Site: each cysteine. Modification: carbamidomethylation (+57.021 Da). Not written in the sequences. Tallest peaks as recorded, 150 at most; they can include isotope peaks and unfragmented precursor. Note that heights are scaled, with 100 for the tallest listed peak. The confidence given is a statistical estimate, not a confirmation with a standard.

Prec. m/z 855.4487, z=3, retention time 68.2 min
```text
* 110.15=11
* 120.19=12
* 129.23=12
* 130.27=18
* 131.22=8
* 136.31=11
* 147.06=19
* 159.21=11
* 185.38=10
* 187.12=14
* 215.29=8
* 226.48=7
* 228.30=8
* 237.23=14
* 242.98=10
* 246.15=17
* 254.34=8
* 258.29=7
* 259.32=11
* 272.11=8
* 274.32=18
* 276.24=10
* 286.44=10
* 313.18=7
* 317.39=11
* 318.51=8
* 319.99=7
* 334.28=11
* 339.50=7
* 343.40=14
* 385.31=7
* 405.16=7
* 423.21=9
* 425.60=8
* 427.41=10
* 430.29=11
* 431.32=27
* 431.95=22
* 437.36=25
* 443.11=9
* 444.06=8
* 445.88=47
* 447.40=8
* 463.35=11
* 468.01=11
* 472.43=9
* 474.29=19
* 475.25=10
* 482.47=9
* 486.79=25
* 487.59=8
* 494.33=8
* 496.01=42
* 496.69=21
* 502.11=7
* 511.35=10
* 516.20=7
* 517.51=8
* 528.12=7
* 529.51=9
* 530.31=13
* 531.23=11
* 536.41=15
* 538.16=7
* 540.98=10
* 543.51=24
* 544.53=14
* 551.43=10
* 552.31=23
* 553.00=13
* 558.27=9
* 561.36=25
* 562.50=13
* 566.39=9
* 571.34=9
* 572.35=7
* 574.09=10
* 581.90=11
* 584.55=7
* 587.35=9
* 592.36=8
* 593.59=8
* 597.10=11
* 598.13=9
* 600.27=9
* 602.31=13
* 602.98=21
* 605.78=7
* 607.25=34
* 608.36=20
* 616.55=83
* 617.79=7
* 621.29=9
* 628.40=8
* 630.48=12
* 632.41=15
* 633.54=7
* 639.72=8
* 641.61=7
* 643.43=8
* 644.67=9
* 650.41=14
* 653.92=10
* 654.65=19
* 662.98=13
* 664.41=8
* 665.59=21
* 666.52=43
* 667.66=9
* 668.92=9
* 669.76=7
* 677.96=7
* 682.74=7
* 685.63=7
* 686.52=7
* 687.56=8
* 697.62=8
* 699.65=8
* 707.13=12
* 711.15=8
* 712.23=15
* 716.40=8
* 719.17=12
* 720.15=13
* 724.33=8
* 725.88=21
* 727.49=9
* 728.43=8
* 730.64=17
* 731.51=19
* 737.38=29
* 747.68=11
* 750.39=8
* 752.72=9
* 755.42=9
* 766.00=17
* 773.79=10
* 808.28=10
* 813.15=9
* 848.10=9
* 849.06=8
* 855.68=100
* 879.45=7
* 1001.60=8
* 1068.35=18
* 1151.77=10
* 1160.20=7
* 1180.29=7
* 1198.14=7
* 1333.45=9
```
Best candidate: RPIAQWHTLQVEEEVDAMLAVK at M+1, 75%; or RPIAQWHTLQ[+0.9840]VEEEVDAMLAVK, 5%
Measured neutral mass: 2563.324 Da (M+1 peak)
Peak labels for the first candidate: 147.06: y1, 246.15: y2, 430.29: y4, 561.36: y5, 632.41: y6, 566.39: b5, 496.01: b8++, 616.55: b10++, 110.15: imm(H), 633.54: y6 M+1

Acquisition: The study covers Homo sapiens and Mus musculus. The sample: genotype: Abca4-/-Rdh8-/- double knockout; material: retina. Cleavage enzyme: trypsin. The spectra come from Orbitrap Fusion Lumos, and fragmentation was by HCD. MS2 resolution: low (0.5 m/z tolerance).